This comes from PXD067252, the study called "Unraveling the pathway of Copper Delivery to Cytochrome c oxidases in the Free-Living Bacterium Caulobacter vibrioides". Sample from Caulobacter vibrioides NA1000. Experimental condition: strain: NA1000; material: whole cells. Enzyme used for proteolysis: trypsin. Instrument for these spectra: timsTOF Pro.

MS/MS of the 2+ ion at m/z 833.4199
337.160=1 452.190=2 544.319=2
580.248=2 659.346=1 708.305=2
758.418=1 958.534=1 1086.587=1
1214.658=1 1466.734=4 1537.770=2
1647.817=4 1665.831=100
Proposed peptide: GAAHDGAQTVVDANALR (secure, 99%)
Chemical formula: C68H112N24O25
Calculated monoisotopic mass: 1664.8230 Da
Error: +1.3 ppm
Cleavages seen: 9 of 16
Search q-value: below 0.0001
Species: Caulobacter vibrioides
Order taken from the database: G1-A2, G6-A7, T9-V10, A13-R17
Ions assigned: 544.32 = y_5 | 659.35 = y_6 | 758.42 = y_7 | 958.53 = y_9 | 1086.59 = y_10 | 1214.66 = y_12 | 1466.73 = y_14 | 1537.77 = y_15 | 337.16 = b_4 | 452.19 = b_5 | 580.25 = b_7 | 708.31 = b_8 | 1665.83 = parent